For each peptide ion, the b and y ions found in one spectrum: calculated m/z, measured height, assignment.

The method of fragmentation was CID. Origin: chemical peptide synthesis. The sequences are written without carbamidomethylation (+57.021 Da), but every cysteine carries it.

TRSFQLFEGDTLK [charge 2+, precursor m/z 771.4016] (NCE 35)
258.156 4 b2
260.197 7 y2
345.188 3 b3
361.245 41 y3
367.203 3 b6^2
476.271 5 y4
492.257 5 b4
505.259 2 b8^2
533.293 46 y5
591.283 4 b10^2
599.311 1 y10^2
620.315 26 b5
641.807 19 b11^2
662.336 26 y6
698.349 4 b12^2
720.878 3 y12^2
733.399 40 b6
809.404 25 y7
880.468 45 b7
922.488 19 y8
1009.510 79 b8
1050.547 5 y9
1066.532 12 b9
1181.559 100 b10
1197.615 5 y10
1282.606 35 b11
1284.647 18 y11
1395.690 50 b12

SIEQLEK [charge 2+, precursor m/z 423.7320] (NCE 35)
147.113 3 y1
201.123 23 b2
276.155 3 y2
330.166 2 b3
380.216 2 y6^2
389.239 2 y3
517.298 6 y4
571.309 3 b5
646.341 100 y5
700.351 5 b6

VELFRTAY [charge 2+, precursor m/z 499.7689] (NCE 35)
182.081 14 y1
229.118 53 b2
253.118 3 y2
342.202 14 b3
354.166 2 y3
385.713 9 y6^2
409.232 15 b7^2
450.235 3 y7^2
489.271 3 b4
510.267 12 y4
645.372 6 b5
657.336 35 y5
746.420 4 b6
770.420 100 y6
817.457 32 b7
899.462 6 y7

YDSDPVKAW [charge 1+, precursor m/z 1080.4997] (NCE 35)
404.229 14 y3
481.157 6 b4
578.209 3 b5
600.350 61 y5
677.278 38 b6
715.377 2 y6
802.409 37 y7
805.373 25 b7
876.410 100 b8

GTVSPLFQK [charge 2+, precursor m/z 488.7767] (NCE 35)
147.113 4 y1
159.076 6 b2
258.145 8 b3
275.171 6 y2
316.692 11 y5^2
345.177 30 b4
360.208 2 y6^2
409.742 70 y7^2
422.240 10 y3
442.230 2 b5
460.266 4 y8^2
535.324 2 y4
555.314 8 b6
632.377 69 y5
702.382 11 b7
719.409 100 y6
818.477 27 y7
830.441 12 b8

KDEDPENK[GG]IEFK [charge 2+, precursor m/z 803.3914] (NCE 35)
244.129 2 b2
294.181 9 y2
373.172 3 b3
414.672 2 b7^2
423.224 4 y3
488.199 47 b4
536.308 4 y4
559.796 11 y8^2
585.251 2 b5
617.309 2 y9^2
656.804 5 b10^2
681.830 10 y10^2
714.294 7 b6
730.339 5 b11^2
739.344 16 y11^2
778.446 7 y5
828.337 2 b7
892.489 7 y6
1021.531 2 y7
1070.475 4 b8
1118.584 100 y8
1183.559 7 b9
1233.611 7 y9
1312.602 16 b10
1362.654 4 y10
1459.670 5 b11
1477.681 6 y11

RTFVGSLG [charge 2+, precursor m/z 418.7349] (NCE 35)
189.123 12 y2
258.156 2 b2
324.677 5 b6^2
333.177 9 y4
381.219 100 b7^2
405.224 3 b3
432.245 2 y5
504.293 16 b4
561.314 5 b5
648.346 50 b6

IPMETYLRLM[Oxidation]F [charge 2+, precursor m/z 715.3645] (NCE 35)
313.122 4 y2
342.185 2 b3
426.206 5 y3
471.227 6 b4
502.765 2 b8^2
544.776 1 y8^2
559.307 3 b9^2
572.275 3 b5
582.307 16 y4
610.296 3 y9^2
632.825 34 b10^2
658.823 100 y10^2
695.391 15 y5
735.338 5 b6
848.422 3 b7
858.454 17 y6
959.502 27 y7
1004.523 13 b8
1088.544 20 y8
1117.607 13 b9
1219.585 19 y9
1316.638 4 y10

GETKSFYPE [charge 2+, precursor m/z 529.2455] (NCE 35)
187.071 4 b2
245.113 71 y2
288.119 3 b3
408.177 13 y3
416.214 2 b4
436.213 4 y7^2
455.719 16 b8^2
503.246 2 b5
555.245 1 y4
642.277 3 y5
650.314 12 b6
770.372 6 y6
813.378 100 b7
871.420 22 y7

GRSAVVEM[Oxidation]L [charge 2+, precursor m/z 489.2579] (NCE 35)
214.130 2 b2
279.137 23 y2
350.193 1 b7^2
372.199 4 b4
408.180 33 y3
423.711 100 b8^2
471.267 47 b5
507.248 22 y4
570.336 56 b6
606.317 3 y5
699.378 33 b7
764.386 2 y7
846.414 14 b8

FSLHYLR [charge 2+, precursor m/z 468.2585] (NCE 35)
175.119 9 y1
235.108 15 b2
288.203 16 y2
294.666 65 y4^2
351.208 88 y5^2
394.724 69 y6^2
451.266 85 y3
485.251 19 b4
588.325 100 y4
648.314 9 b5
701.409 45 y5
761.398 11 b6
788.441 13 y6

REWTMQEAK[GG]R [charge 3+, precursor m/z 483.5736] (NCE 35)
175.119 17 y1
209.132 1 y2^2
236.619 1 b3^2
244.651 7 y3^2
286.151 13 b2
287.143 5 b4^2
309.172 5 y4^2
352.663 10 b5^2
373.201 31 y5^2
416.692 10 b6^2
417.257 40 y2
438.721 42 y6^2
472.230 71 b3
488.294 21 y3
489.245 8 y7^2
516.732 18 b8^2
573.278 96 b4
582.285 6 y8^2
617.337 100 y4
637.801 15 b9^2
646.806 6 y9^2
704.318 82 b5
745.395 51 y5
832.377 14 b6
876.436 2 y6
961.420 4 b7
1032.457 2 b8